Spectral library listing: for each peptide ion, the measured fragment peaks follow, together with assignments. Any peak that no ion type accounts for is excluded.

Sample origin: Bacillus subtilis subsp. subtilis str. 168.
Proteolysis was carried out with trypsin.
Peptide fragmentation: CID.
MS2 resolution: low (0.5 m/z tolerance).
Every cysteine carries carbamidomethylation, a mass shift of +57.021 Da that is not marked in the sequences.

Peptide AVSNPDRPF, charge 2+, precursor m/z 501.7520
<peaks>
* 263.14 21 "y2+"
* 316.22 9 "y5++"
* 354.21 13 "b4-H2O+"
* 372.23 12 "b4+"
* 416.75 28 "y7++"
* 492.92 72 "precursor-H2O++"
* 631.36 100 "y5+"
* 632.35 11 "y5+ iso1"
* 723.43 17 "b7-NH3+"
* 740.45 22 "b7+"
* 745.43 14 "y6+"
* 832.47 52 "y7+"
</peaks>
Probability: 99%

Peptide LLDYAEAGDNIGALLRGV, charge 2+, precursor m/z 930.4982
<peaks>
* 331.30 21 "y3+"
* 444.33 20 "y4+"
* 557.53 39 "y5+"
* 576.43 11 "b5+"
* 628.50 18 "y6+"
* 685.55 100 "y7+"
* 705.45 16 "b6+"
* 759.86 12 "y15++"
* 776.42 25 "b7+"
* 798.74 19 "y8+"
* 815.43 11 "b8-H2O+"
* 843.70 56 "b16++"
* 872.28 16 "b17++"
* 912.65 41 "y9+"
* 913.62 27 "y9+ iso1"
* 1027.73 15 "y10+"
* 1084.72 99 "y11+"
* 1085.77 22 "y11+ iso1"
* 1155.76 67 "y12+"
* 1156.77 16 "y12+ iso1"
* 1175.65 56 "b11+"
* 1284.86 36 "y13+"
* 1285.89 13 "y13+ iso1"
* 1355.89 14 "y14+"
* 1416.85 27 "b14+"
* 1417.87 11 "b14+ iso1"
* 1529.86 23 "b15+"
</peaks>
Probability: 99%